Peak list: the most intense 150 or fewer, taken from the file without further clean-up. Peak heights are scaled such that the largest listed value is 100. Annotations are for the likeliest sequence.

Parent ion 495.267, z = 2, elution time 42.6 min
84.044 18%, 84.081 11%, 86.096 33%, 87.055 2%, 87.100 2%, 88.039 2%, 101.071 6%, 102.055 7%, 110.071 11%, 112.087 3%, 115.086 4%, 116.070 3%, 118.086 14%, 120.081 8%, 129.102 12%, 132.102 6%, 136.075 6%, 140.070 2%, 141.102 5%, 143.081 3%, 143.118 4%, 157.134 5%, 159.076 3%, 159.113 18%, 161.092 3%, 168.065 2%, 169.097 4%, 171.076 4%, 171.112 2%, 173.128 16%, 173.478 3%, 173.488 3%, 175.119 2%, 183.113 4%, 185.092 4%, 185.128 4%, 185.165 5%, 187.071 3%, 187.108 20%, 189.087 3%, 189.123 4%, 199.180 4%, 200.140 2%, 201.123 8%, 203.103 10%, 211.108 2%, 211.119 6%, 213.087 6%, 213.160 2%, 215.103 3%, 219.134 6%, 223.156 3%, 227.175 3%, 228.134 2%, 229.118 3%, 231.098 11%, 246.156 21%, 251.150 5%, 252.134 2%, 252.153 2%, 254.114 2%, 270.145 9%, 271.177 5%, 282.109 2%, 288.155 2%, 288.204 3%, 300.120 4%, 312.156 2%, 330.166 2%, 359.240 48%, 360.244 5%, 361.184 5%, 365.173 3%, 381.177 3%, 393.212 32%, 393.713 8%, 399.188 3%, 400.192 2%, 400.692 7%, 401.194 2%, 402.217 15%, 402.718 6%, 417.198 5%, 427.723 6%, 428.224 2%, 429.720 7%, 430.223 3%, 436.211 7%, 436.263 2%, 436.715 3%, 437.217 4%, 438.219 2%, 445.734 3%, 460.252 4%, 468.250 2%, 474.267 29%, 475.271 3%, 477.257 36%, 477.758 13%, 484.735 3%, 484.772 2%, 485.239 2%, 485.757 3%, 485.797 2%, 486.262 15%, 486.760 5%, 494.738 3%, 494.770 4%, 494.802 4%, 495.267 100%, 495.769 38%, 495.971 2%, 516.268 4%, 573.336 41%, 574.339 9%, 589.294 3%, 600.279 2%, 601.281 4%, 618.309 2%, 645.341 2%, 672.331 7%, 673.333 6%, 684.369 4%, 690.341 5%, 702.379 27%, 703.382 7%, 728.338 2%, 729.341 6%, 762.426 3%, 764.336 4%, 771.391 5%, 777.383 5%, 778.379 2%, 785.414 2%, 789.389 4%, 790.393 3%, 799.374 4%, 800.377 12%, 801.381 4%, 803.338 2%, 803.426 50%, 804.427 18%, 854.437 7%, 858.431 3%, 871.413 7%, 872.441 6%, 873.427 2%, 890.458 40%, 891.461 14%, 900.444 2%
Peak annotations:
- 132.102: y1
- 288.204: y2
- 359.240: y3
- 474.267: y4
- 573.336: y5
- 702.379: y6
- 803.426: y7
- 402.217: y7^2
- 890.458: y8
- 445.734: y8^2
- 187.108: b2
- 288.155: b3
- 417.198: b4
- 516.268: b5
- 858.431: b8
- 429.720: b8^2
- 271.177: y2-17
- 684.369: y6-18
- 785.414: y7-18
- 393.212: y7-18^2
- 872.441: y8-18
- 873.427: y8-17
- 169.097: b2-18
- 270.145: b3-18
- 399.188: b4-18
- 159.113: a2
- 486.262: p-18^2
- 495.267: p^2
- 159.076: internal-DA-28
- 161.092: internal-ST-28
- 171.076: internal-ST-18
- 187.071: internal-DA
- 189.087: internal-ST
- 201.123: internal-EV-28
- 203.103: internal-TE-28
- 211.108: internal-EV-18
- 213.087: internal-TE-18
- 215.103: internal-VD
- 229.118: internal-EV
- 231.098: internal-TE
- 312.156: internal-TEV-18
- 330.166: internal-TEV
- 84.044: immonium E-18
- 86.096: immonium L/I
- 88.039: immonium D
- 102.055: immonium E
- 112.087: immonium R-17
- 87.100: immonium L/I isotope
- 360.244: y3 isotope
- 393.713: y7-18^2 isotope
- 402.718: y7^2 isotope
- 430.223: b8^2 isotope
- 475.271: y4 isotope
- 486.760: p-18^2 isotope
- 495.769: p^2 isotope
- 574.339: y5 isotope
- 703.382: y6 isotope
- 804.427: y7 isotope
- 891.461: y8 isotope
Match: VSTEVDARL (prob. 99%)
PTMs: none; Chemical formula: C41H72N12O16; Share of listed intensity explained: 63%; Cleavages seen: 8 of 8; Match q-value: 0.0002; Protein match: Transaldolase (TALDO1, P37837); Location: 103-111; Protein's organism: Homo sapiens; Measured neutral mass: 988.519 Da; Order not shown by the fragments: none
Looks chimeric with: HLGEYQAAV, charge 2, m/z 494.25; its peaks: y1 118.086, y2 189.123, b2 251.150, b4 437.217, b5 600.279, b6 728.338, b7 799.374

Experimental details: Species of origin: Homo sapiens. The sample: run type: fraction series; strain: SK-N-MC expressing HLA-A*02:01; material: cells; health: Ewing sarcoma; treatment: interferon gamma; dose: 100 IU/mL; time: 24 h; extract: HLA class I peptides (bb7.2 immunoprecipitation); fraction: 4. Digestion: none; peptides measured without protease treatment. Mass spectrometer Orbitrap Fusion, fragmentation HCD.